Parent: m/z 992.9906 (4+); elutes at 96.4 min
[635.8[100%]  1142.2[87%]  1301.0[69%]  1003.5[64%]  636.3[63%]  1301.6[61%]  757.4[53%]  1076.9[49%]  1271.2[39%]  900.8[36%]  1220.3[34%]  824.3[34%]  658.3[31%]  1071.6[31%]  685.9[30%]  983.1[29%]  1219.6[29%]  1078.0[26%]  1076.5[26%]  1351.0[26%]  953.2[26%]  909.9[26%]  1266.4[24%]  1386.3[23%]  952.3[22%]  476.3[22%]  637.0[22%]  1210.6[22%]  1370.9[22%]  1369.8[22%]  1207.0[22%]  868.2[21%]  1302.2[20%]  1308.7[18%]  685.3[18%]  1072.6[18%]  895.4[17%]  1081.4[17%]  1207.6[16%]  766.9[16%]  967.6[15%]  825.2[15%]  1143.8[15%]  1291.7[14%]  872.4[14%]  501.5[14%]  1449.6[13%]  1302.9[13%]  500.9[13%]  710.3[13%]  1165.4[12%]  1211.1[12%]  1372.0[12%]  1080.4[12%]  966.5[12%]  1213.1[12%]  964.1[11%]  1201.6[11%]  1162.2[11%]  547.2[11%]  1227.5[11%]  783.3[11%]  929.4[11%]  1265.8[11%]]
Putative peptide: [TMT6plex]-ADELVN[Deamidated]GAAQAVYNK[TMT6plex]FPYTTQM[Oxidation]QGANYASDVR via the M+1 peak 90%
Chemical formula: C168[13C]8H269N43[15N]2O57S | Calculated monoisotopic mass: 3966.9464 Da | Intensity explained: 32% | Cleavages seen: 17 of 31 | Stretches of unproven order: A1-E3, Q10-V12, Y13-K15, P17-Q21, S29-R32
Peaks accounted for:
mz,ion
1142.2,y29³⁺
757.4,b5
824.3,y7
658.3,b4
1071.6,b9
983.1,y17²⁺
1076.5,b16²⁺
909.9,y16²⁺
952.3,y9
476.3,y4
1369.8,b12
1072.6,b9 M+1
895.4,y8
825.2,y7 M+1
872.4,b6
1449.6,y23²⁺
710.3,y6
1080.4,y10
547.2,y5
1227.5,y11
929.4,b7

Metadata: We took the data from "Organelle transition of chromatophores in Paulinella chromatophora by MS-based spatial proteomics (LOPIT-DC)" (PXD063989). The biological source of the sample is Paulinella chromatophora. enzyme=trypsin. Spectra from Orbitrap Fusion Lumos, fragmentation method CID. Low-resolution MS/MS; allow 0.5 m/z on fragment masses.